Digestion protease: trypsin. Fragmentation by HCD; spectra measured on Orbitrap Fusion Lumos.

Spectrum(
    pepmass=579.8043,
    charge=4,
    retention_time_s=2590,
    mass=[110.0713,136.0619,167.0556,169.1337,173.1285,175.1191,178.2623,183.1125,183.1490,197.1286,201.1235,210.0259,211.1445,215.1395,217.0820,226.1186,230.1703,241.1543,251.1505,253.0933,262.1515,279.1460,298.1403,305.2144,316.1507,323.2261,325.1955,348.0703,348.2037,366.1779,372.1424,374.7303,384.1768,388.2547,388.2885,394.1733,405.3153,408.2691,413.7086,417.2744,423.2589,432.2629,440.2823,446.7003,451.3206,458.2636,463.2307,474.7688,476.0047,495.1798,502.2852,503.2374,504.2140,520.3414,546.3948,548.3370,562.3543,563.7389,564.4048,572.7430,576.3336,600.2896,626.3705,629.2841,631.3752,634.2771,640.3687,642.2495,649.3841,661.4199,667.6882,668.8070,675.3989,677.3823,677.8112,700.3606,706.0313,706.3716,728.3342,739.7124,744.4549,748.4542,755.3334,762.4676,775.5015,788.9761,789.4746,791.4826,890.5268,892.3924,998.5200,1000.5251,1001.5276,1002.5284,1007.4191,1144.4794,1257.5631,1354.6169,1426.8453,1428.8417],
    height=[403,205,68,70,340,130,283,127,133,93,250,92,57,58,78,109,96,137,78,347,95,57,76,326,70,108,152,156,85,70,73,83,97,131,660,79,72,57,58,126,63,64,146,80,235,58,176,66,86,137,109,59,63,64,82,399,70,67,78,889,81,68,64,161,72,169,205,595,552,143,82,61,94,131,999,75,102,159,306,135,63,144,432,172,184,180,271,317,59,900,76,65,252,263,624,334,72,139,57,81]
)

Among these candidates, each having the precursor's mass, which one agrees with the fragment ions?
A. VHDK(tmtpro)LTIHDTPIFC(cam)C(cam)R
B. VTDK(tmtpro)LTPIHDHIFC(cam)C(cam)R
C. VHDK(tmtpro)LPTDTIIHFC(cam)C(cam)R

B fits best.

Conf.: high
Annotation:
110.0713  H immonium
173.1285  a2
175.1191  y1
183.1125  b2-18
183.1490  int PI-28
197.1286  int LT-18
201.1235  b2
211.1445  int PI
215.1395  int LT
217.0820  int TD
251.1505  int IH
253.0933  int HD
305.2144  whole tag
316.1507  b3
348.2037  int PIH
366.1779  int IHD
374.7303  b4^2
446.7003  y6^2
463.2307  int PIHD
495.1798  y3
503.2374  int IHDH
504.2140  y7^2
520.3414  int DK(tmtpro)-28
546.3948  int K(tmtpro)L
548.3370  int DK(tmtpro)
563.7389  y8-18^2
572.7430  y8^2
600.2896  int PIHDH
629.2841  y9^2
631.3752  int TDK(tmtpro)-18
642.2495  y4
649.3841  int TDK(tmtpro)
661.4199  int DK(tmtpro)L
667.6882  y13^3
668.8070  y10-18^2
677.8112  y10^2
706.0313  y14^3
706.3716  y14^3 iso1
728.3342  y11^2
739.7124  y15^3
748.4542  b4
755.3334  y5
762.4676  int TDK(tmtpro)L
892.3924  y6
1007.4191  y7
1144.4794  y8
1257.5631  y9
1354.6169  y10